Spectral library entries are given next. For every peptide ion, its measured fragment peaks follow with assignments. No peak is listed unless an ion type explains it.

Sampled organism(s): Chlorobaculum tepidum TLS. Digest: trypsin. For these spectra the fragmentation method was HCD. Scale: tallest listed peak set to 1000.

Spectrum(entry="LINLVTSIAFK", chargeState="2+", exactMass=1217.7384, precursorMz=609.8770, msms=[(199.180, 1000, "a2"), (992.577, 769, "y9"), (765.449, 700, "y7"), (341.218, 502, "b3"), (666.381, 461, "y6"), (227.175, 395, "b2"), (200.139, 302, "int(IN-CO)"), (213.159, 299, "int(LV)"), (185.165, 289, "int(LV-CO)"), (365.218, 288, "y3"), (878.533, 264, "y8"), (228.134, 249, "int(IN)"), (327.203, 178, "int(NLV)"), (565.335, 162, "y5"), (294.182, 114, "y2"), (478.302, 97, "y4"), (201.123, 74, "int(VT)"), (183.113, 68, "int(VT-H2O)")])
Assignment confidence: 0.99

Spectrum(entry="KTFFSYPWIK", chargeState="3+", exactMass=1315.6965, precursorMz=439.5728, msms=[(543.329, 1000, "y4"), (260.197, 421, "y2"), (446.275, 388, "y3"), (593.305, 267, "b5-H2O"), (397.223, 210, "int(PWI)"), (611.319, 147, "b5"), (377.218, 127, "b3")])
Assignment confidence: 0.99

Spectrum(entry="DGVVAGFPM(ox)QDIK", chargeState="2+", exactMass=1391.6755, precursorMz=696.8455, msms=[(272.125, 1000, "b3"), (747.374, 610, "y6"), (683.375, 609, "y6-CH4SO"), (958.503, 344, "y9-CH4SO"), (244.130, 325, "a3"), (1022.504, 314, "y9"), (488.183, 283, "int(PM(ox)QD)"), (951.467, 280, "y8"), (887.466, 225, "y8-CH4SO"), (228.135, 180, "int(VAG)"), (1057.577, 148, "y10-CH4SO"), (503.285, 121, "y4"), (371.194, 118, "b4"), (1121.578, 110, "y10"), (830.444, 110, "y7-CH4SO"), (260.197, 106, "y2"), (601.268, 100, "int(PM(ox)QDI)"), (373.155, 92, "int(PM(ox)Q)")])
Assignment confidence: 0.99

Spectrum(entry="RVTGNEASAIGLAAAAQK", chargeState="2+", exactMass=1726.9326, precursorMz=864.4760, msms=[(1056.541, 1000, "b11"), (242.150, 794, "int(AIG)"), (1425.783, 610, "a16"), (886.439, 581, "b9"), (528.775, 562, "b11++"), (258.145, 518, "y2-NH3"), (1354.748, 398, "a15"), (999.521, 369, "b10"), (1311.701, 363, "b14"), (585.319, 347, "b12++"), (1283.713, 340, "a14"), (1453.782, 313, "b16"), (346.209, 287, "y3"), (657.334, 268, "b6"), (559.319, 263, "y6"), (1240.661, 262, "b13"), (488.284, 261, "y5"), (1382.737, 259, "b15"), (275.171, 253, "y2")])
Assignment confidence: 0.99